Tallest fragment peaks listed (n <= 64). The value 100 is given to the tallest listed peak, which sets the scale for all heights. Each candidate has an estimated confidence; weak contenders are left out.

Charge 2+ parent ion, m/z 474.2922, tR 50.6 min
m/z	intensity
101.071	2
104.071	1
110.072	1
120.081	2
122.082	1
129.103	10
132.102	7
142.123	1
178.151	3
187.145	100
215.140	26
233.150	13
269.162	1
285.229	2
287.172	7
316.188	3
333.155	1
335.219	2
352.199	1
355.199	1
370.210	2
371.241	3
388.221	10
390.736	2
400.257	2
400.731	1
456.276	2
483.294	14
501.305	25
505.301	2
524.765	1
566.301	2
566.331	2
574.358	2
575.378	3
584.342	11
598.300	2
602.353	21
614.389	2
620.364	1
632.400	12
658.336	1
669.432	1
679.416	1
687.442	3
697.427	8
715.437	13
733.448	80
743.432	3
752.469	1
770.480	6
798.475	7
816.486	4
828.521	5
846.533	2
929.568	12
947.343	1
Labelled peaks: 132.102 is y1 +L, 233.150 is y2 +T, 575.378 is y5 +KTI, 632.400 is y6 +G, 733.448 is y7 +T, 846.533 is y8 +L, 215.140 is b2 +TL, 316.188 is b3 +T, 501.305 is b5 +GK, 602.353 is b6 +T, 715.437 is b7 +I, 816.486 is b8 +T, 614.389 is y6-H2O, 828.521 is y8-H2O, 355.199 is b4-H2O, 483.294 is b5-H2O, 584.342 is b6-H2O, 697.427 is b7-H2O, 798.475 is b8-H2O, 187.145 is a2, 574.358 is a6, 687.442 is a7, 269.162 is internal-TGK-H2O, 287.172 is internal-TGK, 388.221 is internal-TGKT, 400.257 is internal-LTGK
Candidates, best first: {"TLTGKTITL": "99%"}
Mods: none | Monoisotopic mass: 946.5699 Da | Mass error: -0.1 ppm | Observed mass: 946.570 Da

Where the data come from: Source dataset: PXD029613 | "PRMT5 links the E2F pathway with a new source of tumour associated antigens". This one is from Homo sapiens. Immunopeptidomics of HLA class I peptides from HCT116 colon cancer cells treated with the PRMT5 inhibitor T1-44 or DMSO vehicle. The aim is to find retained-intron-derived peptides presented on MHC class I after PRMT5 inhibition. Experimental condition: strain: HCT116; material: colon cancer cells. Peptides analyzed as is, no protease digest. The mass spectrometer used for acquisition was Orbitrap Fusion Lumos.